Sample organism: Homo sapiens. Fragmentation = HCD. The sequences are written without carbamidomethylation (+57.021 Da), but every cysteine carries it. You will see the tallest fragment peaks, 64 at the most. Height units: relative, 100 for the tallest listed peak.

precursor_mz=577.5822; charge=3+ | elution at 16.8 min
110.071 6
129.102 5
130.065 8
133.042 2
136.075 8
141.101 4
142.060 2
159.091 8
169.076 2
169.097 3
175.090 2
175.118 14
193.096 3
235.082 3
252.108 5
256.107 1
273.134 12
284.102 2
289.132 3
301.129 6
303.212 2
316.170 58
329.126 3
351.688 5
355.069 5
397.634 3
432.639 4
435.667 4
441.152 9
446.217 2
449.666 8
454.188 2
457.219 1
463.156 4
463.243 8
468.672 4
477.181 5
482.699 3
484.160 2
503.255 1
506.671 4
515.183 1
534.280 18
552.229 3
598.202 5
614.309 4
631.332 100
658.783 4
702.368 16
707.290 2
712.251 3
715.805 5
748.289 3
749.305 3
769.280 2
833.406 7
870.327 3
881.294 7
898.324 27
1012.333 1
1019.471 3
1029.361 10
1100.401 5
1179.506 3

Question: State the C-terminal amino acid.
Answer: R (arginine).

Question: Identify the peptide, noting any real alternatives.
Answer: NWNHCGEMAPACKR
How sure: confident
Alternative assignments: none in contention

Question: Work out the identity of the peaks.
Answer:
- 631.33: y5
- 316.17: y5++
- 898.32: b7
- 534.28: y4
- 702.37: y6
- 175.12: y1
- 273.13: a2
- 1029.36: b8
- 441.15: b7-NH3++
- 463.24: y3
- 159.09: imm. W
- 449.67: b7++
- 833.41: y7
- 881.29: b7-NH3
- 110.07: imm. H
- 301.13: b2
- 1100.40: b9
- 715.81: y12++
- 252.11: internal-NH
- 351.69: y6++
- 614.31: y5-NH3
- 141.10: internal-AP-CO
- 506.67: b8-NH3++
- 658.78: y11++
- 169.10: internal-AP
- 1019.47: y9
- 289.13: internal-CK
- 552.23: b4
- 1179.51: y10
- 329.13: internal-PAC
- 870.33: a7
- 484.16: internal-HCGE
- 284.10: b2-NH3
- 769.28: b6
- 133.04: imm. C(cam)
- 303.21: y2
- 707.29: y12-NH3++
- 446.22: y3-NH3
- 515.18: b8++
- 1012.33: b8-NH3
- 457.22: internal-PACK

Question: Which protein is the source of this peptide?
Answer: Folate receptor alpha (FOLR1, P15328), residues 85 to 98.

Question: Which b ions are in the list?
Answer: b2, b4, b6, b7, b8 and b9.

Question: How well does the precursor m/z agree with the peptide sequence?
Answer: A theoretical m/z of 577.5818 puts the error at +0.7 ppm.

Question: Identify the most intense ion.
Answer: m/z 631.332, ion y5, the last 5 residues (PACKR), charge 1+.